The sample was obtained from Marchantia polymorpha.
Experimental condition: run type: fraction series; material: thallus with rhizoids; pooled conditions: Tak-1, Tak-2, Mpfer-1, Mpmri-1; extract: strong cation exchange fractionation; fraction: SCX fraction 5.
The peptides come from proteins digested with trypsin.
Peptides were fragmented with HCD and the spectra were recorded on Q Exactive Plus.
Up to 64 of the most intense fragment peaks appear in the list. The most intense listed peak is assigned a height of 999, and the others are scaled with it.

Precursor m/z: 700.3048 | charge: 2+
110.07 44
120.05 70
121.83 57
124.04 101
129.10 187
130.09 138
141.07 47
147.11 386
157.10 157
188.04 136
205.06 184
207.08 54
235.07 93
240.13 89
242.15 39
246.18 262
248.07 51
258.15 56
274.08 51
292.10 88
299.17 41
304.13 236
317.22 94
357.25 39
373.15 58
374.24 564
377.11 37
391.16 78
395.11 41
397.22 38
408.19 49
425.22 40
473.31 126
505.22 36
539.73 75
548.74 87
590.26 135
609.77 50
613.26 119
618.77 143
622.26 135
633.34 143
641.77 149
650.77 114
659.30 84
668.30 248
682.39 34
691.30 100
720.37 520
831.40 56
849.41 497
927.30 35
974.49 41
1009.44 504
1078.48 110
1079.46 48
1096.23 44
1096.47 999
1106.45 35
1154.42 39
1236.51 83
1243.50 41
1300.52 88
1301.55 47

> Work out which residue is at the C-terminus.
Lysine (K)

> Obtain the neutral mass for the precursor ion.
By the relation M = (m/z − 1.00728) × 2, M is 1398.595 Da.

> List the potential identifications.
VGM(ox)SC(cam)ESC(cam)VGAVK
P(correct): 99%

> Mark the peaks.
129.10  a2
130.09  y1-NH3
147.11  y1
157.10  b2
205.06  int GM(ox)
207.08  int M(ox)S-CO
235.07  int M(ox)S
240.13  b3-CH4SO
246.18  y2
248.07  int SC(cam)
274.08  int GM(ox)S-H2O
292.10  int GM(ox)S
304.13  b3
317.22  y3
373.15  b4-H2O
374.24  y4
377.11  int SC(cam)E
391.16  b4
395.11  int M(ox)SC(cam)
473.31  y5
505.22  y9 2+
539.73  y10-H2O 2+
548.74  y10 2+
590.26  y11-CH4SO 2+
613.26  y11-H2O 2+
618.77  y12-CH4SO 2+
622.26  y11 2+
633.34  y6
641.77  y12-H2O 2+
650.77  y12 2+
668.30  precursor-CH4SO 2+
691.30  precursor-H2O 2+
720.37  y7
831.40  y8-H2O
849.41  y8
927.30  b8
1009.44  y9
1096.47  y10
1154.42  b11
1243.50  y11

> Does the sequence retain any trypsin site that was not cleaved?
Missed cleavages: none.

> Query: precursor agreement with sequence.
Since the calculated m/z is 700.3044, the error works out to +0.6 ppm.

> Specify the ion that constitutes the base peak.
m/z 1096.47: y10, the last 10 residues (SCESCVGAVK), charge 1+.

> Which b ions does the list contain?
b2, b3, b4, b8 and b11.